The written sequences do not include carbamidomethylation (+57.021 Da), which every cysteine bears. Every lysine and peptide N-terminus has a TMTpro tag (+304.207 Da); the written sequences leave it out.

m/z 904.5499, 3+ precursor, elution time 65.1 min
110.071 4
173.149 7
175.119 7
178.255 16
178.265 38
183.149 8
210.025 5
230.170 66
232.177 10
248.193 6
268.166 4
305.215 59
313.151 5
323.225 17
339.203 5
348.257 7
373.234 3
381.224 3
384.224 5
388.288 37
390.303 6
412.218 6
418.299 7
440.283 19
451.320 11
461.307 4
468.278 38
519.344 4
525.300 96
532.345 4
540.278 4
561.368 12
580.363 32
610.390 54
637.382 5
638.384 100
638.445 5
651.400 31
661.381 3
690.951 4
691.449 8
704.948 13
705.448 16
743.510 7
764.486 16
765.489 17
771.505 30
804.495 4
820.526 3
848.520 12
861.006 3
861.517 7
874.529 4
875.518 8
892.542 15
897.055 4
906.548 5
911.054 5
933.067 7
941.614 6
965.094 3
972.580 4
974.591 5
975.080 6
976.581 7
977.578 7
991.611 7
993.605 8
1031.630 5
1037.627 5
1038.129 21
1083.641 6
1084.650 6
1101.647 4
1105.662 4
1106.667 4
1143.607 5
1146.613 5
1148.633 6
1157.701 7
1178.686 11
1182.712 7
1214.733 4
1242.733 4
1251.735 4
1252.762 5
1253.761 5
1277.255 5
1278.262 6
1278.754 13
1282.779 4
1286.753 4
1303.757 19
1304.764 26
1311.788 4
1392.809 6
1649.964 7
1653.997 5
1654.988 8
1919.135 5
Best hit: YGIPIGAKPTNVQLAKE (high)
Formula: C106[13C]21H210N24[15N]6O33
Monoisotopic mass: 2710.6203 Da
Precursor mass error: +2.8 ppm
Share of listed intensity explained: 54%
Cleavages seen: 12 of 16
Source protein: von Willebrand factor A domain-containing protein 8 (Vwa8, Q8CC88)
Protein positions: 1022-1038
Taxon: Mus musculus
Neutral mass: 2710.628 Da
Termini: one end was not made by the enzyme
Residues whose order the peaks leave open: P4-I5, G6-A7, P9-T10, K16-E17
Fragment matches:
  580.363 y2
  651.400 y3
  764.486 y4
  892.542 y5
  991.611 y6
  1105.662 y7
  1303.757 y9
  1037.627 y14²⁺
  468.278 b1
  525.300 b2
  638.384 b3
  848.520 b5
  976.581 b7
  704.948 b8²⁺
  874.529 y5-H2O
  875.518 y5-NH3
  440.283 a1
  610.390 a3
  820.526 a5
  268.166 internal-GIP
  313.151 internal-PTN
  339.203 internal-PIGA
  412.218 internal-PTNV
  540.278 internal-PTNVQ
  561.368 internal-GAK
  771.505 internal-PIGAK
  305.215 whole tag
  705.448 b8²⁺+i
  977.578 b7+i
  1106.667 y7+i
  1304.764 y9+i

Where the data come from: Species of origin: Mus musculus. Sample conditions: material: heart. Enzyme: trypsin. Run on Orbitrap Fusion Lumos, fragmented with HCD.